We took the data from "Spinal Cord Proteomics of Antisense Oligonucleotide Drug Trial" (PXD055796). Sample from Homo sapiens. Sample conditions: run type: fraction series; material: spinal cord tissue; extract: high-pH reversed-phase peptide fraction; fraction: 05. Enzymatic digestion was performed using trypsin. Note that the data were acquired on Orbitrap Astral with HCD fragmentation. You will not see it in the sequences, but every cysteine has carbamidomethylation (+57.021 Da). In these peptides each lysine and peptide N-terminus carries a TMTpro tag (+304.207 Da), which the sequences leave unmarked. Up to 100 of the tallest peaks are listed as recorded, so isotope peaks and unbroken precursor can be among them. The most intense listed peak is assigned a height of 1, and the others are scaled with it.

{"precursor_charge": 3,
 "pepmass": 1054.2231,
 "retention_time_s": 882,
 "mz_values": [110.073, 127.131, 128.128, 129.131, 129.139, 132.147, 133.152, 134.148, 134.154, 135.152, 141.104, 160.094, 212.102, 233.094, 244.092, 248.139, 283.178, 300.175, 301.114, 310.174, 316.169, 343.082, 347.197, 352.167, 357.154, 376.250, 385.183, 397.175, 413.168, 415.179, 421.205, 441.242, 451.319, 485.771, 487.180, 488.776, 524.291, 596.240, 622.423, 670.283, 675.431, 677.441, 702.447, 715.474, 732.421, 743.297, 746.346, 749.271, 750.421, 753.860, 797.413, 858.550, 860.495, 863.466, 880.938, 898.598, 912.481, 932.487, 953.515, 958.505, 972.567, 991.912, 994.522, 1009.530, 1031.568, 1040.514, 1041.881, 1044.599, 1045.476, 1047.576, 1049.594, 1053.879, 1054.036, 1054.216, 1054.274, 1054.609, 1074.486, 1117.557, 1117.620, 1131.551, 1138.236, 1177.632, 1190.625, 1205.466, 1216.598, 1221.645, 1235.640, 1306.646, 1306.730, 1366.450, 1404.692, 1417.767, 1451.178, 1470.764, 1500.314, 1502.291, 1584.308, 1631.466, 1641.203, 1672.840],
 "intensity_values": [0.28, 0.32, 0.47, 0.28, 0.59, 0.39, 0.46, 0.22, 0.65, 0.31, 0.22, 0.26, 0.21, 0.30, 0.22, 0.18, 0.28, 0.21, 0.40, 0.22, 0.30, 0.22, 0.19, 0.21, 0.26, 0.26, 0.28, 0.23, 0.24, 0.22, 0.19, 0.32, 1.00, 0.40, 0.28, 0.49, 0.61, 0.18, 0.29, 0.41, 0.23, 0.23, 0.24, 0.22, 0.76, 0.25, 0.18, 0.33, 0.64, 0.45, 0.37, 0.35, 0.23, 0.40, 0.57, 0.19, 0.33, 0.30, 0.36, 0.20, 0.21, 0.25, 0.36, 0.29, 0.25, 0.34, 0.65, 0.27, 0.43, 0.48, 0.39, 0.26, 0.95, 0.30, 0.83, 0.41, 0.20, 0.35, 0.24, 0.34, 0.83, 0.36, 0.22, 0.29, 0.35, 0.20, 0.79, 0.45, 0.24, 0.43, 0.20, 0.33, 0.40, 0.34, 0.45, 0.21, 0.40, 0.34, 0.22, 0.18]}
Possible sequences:
1. QEGLMIASSLLNEGYLQPAGDMSK | high
Modifications: only the fixed ones; Theoretical neutral mass: 3159.6441 Da; Intensity explained: 22%; Backbone bonds with an ion: 8 of 23; Measured neutral mass: 3159.647 Da; Residues the ladder does not order: Q1-L4, I6-A7, L10-E13, G14-Q17, A19-S23
Fragment assignments: {"451.319": "y1 +K", "912.481": "y6", "1009.530": "y7 +P", "1470.764": "y11", "732.421": "b4", "863.466": "b5 +M", "1047.576": "b7 +IA", "1221.645": "b9 +SS", "1054.216": "precursor+++", "127.131": "reporter ion", "128.128": "reporter ion", "129.131": "reporter ion", "129.139": "reporter ion", "132.147": "reporter ion", "133.152": "reporter ion", "134.148": "reporter ion", "134.154": "reporter ion", "135.152": "reporter ion"}